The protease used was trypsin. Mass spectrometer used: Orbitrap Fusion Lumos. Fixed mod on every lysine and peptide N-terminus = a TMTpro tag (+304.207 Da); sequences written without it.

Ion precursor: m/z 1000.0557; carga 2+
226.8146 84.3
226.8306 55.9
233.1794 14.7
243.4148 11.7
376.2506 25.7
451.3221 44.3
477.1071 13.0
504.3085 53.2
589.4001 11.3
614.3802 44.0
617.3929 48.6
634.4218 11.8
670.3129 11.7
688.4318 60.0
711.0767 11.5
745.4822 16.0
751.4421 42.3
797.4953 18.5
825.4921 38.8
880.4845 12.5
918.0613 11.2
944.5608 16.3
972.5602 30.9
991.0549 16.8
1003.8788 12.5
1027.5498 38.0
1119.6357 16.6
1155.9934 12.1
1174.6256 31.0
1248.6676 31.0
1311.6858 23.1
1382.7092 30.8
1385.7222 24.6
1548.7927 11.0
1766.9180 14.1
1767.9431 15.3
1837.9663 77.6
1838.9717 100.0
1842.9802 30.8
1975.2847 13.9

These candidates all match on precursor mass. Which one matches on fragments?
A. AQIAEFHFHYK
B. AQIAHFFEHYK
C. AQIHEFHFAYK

AQIAHFFEHYK, candidate B. Compare the matched b and y ions: 12 for A, 18 for B and 8 for C.

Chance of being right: 0.99
Fragment ions: 688.43 b4, 504.31 b2, 617.39 b3, 451.32 y1, 614.38 y2, 751.44 y3, 825.49 b5, 1027.55 y5, 1174.63 y6, 1248.67 b8, 972.56 b6, 1382.71 y8, 376.25 b1, 1385.72 b9, 1311.69 y7, 797.50 a5, 991.05 parent-H2O++, 1119.64 b7, 944.56 a6, 880.48 y4, 589.40 a3, 1548.79 b10